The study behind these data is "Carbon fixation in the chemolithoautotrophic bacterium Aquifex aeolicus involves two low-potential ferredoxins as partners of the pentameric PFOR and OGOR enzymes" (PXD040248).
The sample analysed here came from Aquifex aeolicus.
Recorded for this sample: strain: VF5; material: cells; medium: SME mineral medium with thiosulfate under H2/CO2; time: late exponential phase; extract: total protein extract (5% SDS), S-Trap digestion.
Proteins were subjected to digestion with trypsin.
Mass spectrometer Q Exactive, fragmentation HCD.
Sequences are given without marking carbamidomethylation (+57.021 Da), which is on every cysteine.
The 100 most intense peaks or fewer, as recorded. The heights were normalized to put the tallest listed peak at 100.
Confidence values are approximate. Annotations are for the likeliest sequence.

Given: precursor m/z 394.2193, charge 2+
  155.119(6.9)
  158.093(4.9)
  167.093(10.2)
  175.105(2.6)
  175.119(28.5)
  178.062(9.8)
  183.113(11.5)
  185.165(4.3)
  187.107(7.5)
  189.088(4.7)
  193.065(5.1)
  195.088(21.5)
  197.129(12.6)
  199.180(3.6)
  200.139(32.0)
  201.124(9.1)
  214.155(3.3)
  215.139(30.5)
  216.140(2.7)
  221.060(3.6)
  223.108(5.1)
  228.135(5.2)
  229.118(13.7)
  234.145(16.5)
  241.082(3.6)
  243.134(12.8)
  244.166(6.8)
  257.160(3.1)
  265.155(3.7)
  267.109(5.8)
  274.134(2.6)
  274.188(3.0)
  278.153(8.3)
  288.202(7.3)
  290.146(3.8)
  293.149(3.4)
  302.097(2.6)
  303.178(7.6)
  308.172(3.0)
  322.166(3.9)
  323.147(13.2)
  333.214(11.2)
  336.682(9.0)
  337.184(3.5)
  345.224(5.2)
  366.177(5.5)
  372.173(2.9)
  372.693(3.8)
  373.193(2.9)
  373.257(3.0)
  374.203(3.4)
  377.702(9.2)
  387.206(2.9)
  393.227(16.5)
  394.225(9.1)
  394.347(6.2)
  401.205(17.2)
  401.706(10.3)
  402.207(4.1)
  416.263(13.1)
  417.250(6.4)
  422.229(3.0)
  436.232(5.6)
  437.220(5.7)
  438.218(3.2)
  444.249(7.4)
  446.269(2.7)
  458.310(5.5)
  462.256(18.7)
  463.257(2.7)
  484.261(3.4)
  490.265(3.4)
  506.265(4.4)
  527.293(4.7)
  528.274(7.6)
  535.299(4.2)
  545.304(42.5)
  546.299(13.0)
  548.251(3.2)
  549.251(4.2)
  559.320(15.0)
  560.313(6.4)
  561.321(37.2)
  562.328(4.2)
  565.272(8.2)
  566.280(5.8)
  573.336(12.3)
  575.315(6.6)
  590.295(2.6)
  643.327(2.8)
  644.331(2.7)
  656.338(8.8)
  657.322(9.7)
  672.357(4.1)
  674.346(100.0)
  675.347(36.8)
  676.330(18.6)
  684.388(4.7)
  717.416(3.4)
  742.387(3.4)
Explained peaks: 175.119: y_1 +R, 303.178: y_3 +GA, 416.263: y_4 +L, 545.304: y_5 +E, 674.346: y_6 +E, 243.134: b_2 +LE, 372.173: b_3 +E, 158.093: y_1-NH3, 527.293: y_5-H2O, 528.274: y_5-NH3, 656.338: y_6-H2O, 657.322: y_6-NH3, 215.139: a_2, 216.140: a_2 iso1, 675.347: y_6 iso1
Ranked matches:
1. LEELGAR (99%)
Mods: none
Elemental formula: C33H58N10O12
Calculated monoisotopic mass: 786.4236 Da
Bond coverage: 5 of 6
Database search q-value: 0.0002
Neutral mass: 786.424 Da
Order not shown by the fragments: G5-A6
Probable co-eluting peptide: GHQIVHEVMK (3+, m/z 393.21): 195.088: b_2, 278.153: y_2, 323.147: b_3, 436.232: b_4, 506.265: y_4, 535.299: b_5, 643.327: y_5, 672.357: b_6, 742.387: y_6